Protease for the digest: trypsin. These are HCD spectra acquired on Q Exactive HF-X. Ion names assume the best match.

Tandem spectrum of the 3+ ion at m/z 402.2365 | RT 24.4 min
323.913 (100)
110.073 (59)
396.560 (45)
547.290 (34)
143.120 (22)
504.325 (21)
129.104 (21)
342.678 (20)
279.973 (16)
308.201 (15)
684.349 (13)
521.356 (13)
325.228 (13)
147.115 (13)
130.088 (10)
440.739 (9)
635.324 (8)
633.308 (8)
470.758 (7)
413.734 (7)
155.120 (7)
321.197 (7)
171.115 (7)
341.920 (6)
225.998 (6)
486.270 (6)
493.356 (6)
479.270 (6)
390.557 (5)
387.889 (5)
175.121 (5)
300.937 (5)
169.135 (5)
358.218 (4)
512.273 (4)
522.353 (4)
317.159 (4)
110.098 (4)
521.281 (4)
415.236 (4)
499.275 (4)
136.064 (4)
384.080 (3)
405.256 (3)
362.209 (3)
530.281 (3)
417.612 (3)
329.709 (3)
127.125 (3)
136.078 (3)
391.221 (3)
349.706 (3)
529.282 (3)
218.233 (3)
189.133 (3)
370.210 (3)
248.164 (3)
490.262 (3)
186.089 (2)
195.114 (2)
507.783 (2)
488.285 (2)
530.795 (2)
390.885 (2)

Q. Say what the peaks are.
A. y1 +K at 147.115; y2 +T at 248.164; y3 +N at 362.209; y4 +Q at 490.262; y5 +G at 547.290; y6 +H at 684.349; y6²⁺ at 342.678; y8²⁺ +PV at 440.739; b1 +(+26.02)-K at 155.120; b3 +GL at 325.228; b5 +PV at 521.356; b6²⁺ +H at 329.709; b7²⁺ +G at 358.218; b9²⁺ +QN at 479.270; y1-H2O at 129.104; y1-NH3 at 130.088; y5-H2O at 529.282; y9-H2O²⁺ at 488.285; b2-NH3 at 195.114; b3-NH3 at 308.201; b4-NH3 at 405.256; b5-NH3 at 504.325; b6-NH3²⁺ at 321.197; b7-NH3²⁺ at 349.706; b8-NH3²⁺ at 413.734; b9-NH3²⁺ at 470.758; b10-NH3²⁺ at 521.281; a1 at 127.125; a5 at 493.356; precursor-NH3³⁺ at 396.560; int. GL-CO at 143.120; int. GL at 171.115; int. GQ at 186.089; imm H at 110.073

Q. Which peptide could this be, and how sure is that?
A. (+26.02)-KGLPVHGQNTK
Match probability: 0.90
Next best: -

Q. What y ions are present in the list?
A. y1, y2, y3, y4, y5, y6 and y8.

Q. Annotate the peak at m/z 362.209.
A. The peak at m/z 362.209 is the ion y3, which here means the last 3 residues (NTK), charge 1+.

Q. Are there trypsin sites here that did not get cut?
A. After K1; 1 in total.

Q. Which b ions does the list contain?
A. b1, b3, b5, b6, b7 and b9.